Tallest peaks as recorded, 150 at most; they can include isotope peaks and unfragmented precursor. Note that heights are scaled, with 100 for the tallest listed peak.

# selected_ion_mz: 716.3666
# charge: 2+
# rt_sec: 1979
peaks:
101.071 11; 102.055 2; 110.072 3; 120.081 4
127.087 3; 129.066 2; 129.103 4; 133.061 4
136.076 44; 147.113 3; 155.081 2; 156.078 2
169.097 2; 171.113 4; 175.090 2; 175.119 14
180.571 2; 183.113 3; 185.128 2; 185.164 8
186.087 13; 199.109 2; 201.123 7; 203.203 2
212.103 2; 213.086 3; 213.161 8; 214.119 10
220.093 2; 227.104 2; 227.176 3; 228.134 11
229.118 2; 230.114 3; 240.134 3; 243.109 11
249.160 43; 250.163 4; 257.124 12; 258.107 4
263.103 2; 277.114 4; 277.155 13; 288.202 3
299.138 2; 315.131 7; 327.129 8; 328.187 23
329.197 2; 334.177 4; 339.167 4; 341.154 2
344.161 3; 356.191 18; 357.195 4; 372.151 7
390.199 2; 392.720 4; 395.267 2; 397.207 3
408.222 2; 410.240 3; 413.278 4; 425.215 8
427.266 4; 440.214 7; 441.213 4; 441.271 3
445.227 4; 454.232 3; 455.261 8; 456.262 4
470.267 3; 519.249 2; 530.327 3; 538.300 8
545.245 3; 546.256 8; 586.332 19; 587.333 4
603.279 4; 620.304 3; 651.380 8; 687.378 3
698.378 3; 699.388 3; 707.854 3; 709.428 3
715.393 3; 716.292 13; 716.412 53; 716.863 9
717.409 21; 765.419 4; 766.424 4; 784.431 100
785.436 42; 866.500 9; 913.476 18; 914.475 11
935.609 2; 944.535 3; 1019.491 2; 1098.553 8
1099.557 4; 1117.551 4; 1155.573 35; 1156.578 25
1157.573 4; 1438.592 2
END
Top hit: YLGGQEPTPSNIR (very strong, 99%)
Modified residues: none; Molecular formula: C62H98N18O21; Theoretical neutral mass: 1430.7154 Da; Error: +2.3 ppm; Protein match: Large proline-rich protein BAG6 (BAG6, P46379); Position in protein: 793-805; Observed mass: 1430.719 Da
Ions assigned: 101.071 = imm Q; 102.055 = imm E; 136.076 = imm Y; 171.113 = int. LG; 175.119 = y1+; 186.087 = int. GQ; 199.109 = int. PT; 227.104 = int. EP; 228.134 = int. NI; 230.114 = int. QE-CO; 243.109 = int. GGQ; 249.160 = a2+; 250.163 = a2+ 13C; 258.107 = int. QE; 277.155 = b2+; 288.202 = y2+; 315.131 = int. GQE; 334.177 = b3+; 356.191 = int. LGGQ; 357.195 = int. LGGQ 13C; 372.151 = int. GGQE; 392.720 = y7++; 586.332 = y5+; 587.333 = y5+ 13C; 687.378 = y6+; 707.854 = p-NH3++; 766.424 = y7-H2O+; 784.431 = y7+; 785.436 = y7+ 13C; 913.476 = y8+; 914.475 = y8+ 13C; 1098.553 = y10+; 1099.557 = y10+ 13C; 1155.573 = y11+; 1156.578 = y11+ 13C; 1157.573 = y11+ 13C2

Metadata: Sampled organism(s): Homo sapiens. The sample: method: Q Exactive, LC-MS/MS. MS/MS fragmentation: HCD.